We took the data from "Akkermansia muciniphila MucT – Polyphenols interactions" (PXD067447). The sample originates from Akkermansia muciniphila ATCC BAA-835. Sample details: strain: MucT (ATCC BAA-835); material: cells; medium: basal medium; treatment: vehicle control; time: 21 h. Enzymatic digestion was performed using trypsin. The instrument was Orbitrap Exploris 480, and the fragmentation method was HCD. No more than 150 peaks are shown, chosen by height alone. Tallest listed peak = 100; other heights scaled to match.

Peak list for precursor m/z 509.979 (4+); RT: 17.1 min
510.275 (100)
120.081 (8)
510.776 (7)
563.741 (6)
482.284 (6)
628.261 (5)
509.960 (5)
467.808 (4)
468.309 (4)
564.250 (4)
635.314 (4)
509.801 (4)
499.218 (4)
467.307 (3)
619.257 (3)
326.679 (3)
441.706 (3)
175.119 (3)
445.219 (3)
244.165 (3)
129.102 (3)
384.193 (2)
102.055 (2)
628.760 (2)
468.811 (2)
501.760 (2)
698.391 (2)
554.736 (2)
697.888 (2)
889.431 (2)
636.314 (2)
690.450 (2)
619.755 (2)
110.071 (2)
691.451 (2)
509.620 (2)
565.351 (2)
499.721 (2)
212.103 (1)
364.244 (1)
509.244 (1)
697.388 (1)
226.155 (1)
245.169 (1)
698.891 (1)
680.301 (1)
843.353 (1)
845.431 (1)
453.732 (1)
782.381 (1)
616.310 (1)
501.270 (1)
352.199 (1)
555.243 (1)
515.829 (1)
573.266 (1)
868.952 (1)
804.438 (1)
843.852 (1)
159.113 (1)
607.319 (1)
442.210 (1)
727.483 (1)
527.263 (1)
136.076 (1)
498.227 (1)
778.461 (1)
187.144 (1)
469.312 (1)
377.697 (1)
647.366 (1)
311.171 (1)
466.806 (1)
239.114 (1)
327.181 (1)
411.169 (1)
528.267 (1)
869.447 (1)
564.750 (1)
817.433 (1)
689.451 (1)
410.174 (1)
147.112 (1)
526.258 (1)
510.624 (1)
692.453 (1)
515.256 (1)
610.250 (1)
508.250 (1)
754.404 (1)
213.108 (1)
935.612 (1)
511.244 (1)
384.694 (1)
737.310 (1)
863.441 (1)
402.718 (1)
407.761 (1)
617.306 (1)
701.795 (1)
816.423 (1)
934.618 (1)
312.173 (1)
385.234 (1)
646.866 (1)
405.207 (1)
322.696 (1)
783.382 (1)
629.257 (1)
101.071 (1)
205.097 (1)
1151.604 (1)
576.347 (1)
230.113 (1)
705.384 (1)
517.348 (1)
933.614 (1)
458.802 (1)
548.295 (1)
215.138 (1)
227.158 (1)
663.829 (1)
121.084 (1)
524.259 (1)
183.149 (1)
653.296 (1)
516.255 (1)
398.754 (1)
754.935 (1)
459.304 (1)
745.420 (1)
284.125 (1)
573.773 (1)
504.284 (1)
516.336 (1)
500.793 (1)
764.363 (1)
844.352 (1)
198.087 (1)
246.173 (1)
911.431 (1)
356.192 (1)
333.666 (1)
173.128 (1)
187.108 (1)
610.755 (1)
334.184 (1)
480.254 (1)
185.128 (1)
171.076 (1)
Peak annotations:
102.055: imm(E)
110.071: imm(H)
120.081: imm(F)
121.084: imm(F) M+1
136.076: imm(Y)
175.119: y1
187.144: a2
215.138: b2
284.125: internal PDA
326.679: y5 2+
327.181: y5 2+ M+1
334.184: b3-H2O
352.199: b3
384.193: y6 2+
384.694: y6 2+ M+1
385.234: y3-NH3
441.706: y7 2+
442.210: y7 2+ M+1
499.218: y8 2+
499.721: y8 2+ M+1
548.295: y4-NH3
554.736: y9-H2O 2+
555.243: y9-H2O 2+ M+1
563.741: y9 2+
607.319: a6
619.257: y10-H2O 2+
619.755: y10-H2O 2+ M+1
628.261: y10 2+
628.760: y10 2+ M+1
629.257: y10 2+ M+2
635.314: b6
636.314: b6 M+1
701.795: y11 2+
737.310: y12 2+
782.381: b7
783.382: b7 M+1
843.353: y14 2+
843.852: y14 2+ M+1
844.352: y14 2+ M+2
911.431: b8
Peptide call: LTHPDAFEEDDDSYARR (0.99)
Matched intensity: 24% | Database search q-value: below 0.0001 | Observed mass: 2035.887 Da | Order not shown by the fragments: L1-T2, P4-D5, S13-R16